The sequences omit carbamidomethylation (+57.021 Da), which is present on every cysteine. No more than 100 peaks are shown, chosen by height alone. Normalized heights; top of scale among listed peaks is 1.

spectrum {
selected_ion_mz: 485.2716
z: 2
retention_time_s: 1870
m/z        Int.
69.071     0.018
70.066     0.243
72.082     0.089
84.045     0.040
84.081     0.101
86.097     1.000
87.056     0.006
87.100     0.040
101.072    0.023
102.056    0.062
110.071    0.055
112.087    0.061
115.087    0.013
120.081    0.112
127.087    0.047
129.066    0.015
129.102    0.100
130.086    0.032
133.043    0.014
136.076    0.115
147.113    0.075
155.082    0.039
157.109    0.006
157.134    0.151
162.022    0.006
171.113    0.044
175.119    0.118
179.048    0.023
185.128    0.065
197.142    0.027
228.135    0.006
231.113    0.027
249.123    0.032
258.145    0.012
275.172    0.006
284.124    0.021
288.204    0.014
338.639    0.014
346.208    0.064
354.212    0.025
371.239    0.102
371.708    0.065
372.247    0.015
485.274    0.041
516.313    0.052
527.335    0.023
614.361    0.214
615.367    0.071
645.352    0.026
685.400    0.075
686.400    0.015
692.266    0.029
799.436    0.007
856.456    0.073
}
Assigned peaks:
147.113 → y1
275.172 → y2
346.208 → y3
516.313 → y5
645.352 → y6
371.708 → y7²⁺
799.436 → y8
856.456 → y9
171.113 → b2
228.135 → b3
129.102 → y1-H2O
130.086 → y1-NH3
258.145 → y2-NH3
485.274 → p²⁺
127.087 → GP-CO internal
155.082 → GP internal
157.134 → IA-CO internal
185.128 → IA internal
284.124 → GPE internal
70.066 → immonium P
84.045 → immonium E-H2O
84.081 → immonium K-NH3
86.097 → immonium L/I
101.072 → immonium Q
102.056 → immonium E
87.100 → immonium L/I 13C
Best hit: IGGPEGIAQK
Reliability: high
Calculated monoisotopic mass: 968.5291 Da | Observed mass: 968.529 Da

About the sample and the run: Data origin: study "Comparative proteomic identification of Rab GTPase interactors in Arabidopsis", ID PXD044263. The sample was taken from Arabidopsis thaliana. Recorded for this sample: strain: Col-0; material: roots; treatment: naphthyl acetic acid; dose: 5 µM; time: 3 days after treatment (17 days growth); medium: 0.3x Murashige and Skoog, 1% sucrose, liquid; extract: anti-GFP co-immunoprecipitation of crosslinked microsomes. The digest was prepared with trypsin. Recorded on Q Exactive.